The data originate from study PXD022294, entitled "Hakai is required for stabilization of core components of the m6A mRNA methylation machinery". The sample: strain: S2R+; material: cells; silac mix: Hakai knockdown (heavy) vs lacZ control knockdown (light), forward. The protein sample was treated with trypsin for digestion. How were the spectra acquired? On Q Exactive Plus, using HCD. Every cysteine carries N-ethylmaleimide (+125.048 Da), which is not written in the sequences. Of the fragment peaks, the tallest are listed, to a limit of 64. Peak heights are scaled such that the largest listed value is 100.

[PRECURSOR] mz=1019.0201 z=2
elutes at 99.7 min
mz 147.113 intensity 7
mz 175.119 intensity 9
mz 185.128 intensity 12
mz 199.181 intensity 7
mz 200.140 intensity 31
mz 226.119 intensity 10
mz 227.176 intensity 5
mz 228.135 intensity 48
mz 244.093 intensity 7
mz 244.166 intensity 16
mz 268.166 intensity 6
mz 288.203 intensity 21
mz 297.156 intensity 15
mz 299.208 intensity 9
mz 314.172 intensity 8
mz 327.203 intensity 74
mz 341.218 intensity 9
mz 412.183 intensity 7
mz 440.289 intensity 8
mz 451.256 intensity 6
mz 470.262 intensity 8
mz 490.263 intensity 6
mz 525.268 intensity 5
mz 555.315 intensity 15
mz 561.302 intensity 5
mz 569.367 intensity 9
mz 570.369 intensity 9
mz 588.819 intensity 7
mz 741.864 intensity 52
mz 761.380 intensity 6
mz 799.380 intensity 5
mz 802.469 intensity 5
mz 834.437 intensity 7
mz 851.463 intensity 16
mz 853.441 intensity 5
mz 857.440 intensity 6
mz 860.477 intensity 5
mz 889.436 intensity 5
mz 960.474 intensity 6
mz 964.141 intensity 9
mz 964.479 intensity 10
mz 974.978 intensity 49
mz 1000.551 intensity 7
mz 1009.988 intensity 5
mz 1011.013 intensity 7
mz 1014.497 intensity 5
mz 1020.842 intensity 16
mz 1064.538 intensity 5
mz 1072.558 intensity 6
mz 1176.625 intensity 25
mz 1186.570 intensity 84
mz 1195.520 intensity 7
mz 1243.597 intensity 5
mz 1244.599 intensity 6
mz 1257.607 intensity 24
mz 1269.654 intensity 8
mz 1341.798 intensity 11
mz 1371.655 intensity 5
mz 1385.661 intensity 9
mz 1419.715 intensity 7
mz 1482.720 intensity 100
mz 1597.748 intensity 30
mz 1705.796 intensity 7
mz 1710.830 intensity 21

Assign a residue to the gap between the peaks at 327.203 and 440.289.
Peak-to-peak difference 113.086; matches leucine or isoleucine (L/I), residue mass 113.084.

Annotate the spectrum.
175.12,y(1)+
288.20,y(2)+
490.26,y(4)+
561.30,y(5)+
761.38,y(7)+
889.44,y(8)+
960.47,y(9)+
1186.57,y(11)+
1257.61,y(12)+
1385.66,y(13)+
1482.72,y(14)+
741.86,y(14)++
1597.75,y(15)+
799.38,y(15)++
1710.83,y(16)+
228.14,b(2)+
327.20,b(3)+
440.29,b(4)+
555.32,b(5)+
851.46,b(8)+
834.44,b(8)-NH3+
200.14,a(2)+
299.21,a(3)+
226.12,int PQ
297.16,int PQA
412.18,int DPQA

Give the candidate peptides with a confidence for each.
1. NLVLDPQAPEAQEAASDIR (99%)

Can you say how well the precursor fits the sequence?
That is an error of +4.0 ppm, since the calculated m/z is 1019.0160.

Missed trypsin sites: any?
None were missed.

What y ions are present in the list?
y1, y2, y4, y5, y7, y8, y9, y11, y12, y13, y14, y15 and y16.

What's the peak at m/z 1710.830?
m/z 1710.830 corresponds to y(16)+, i.e. the last 16 residues (LDPQAPEAQEAASDIR), charge 1+.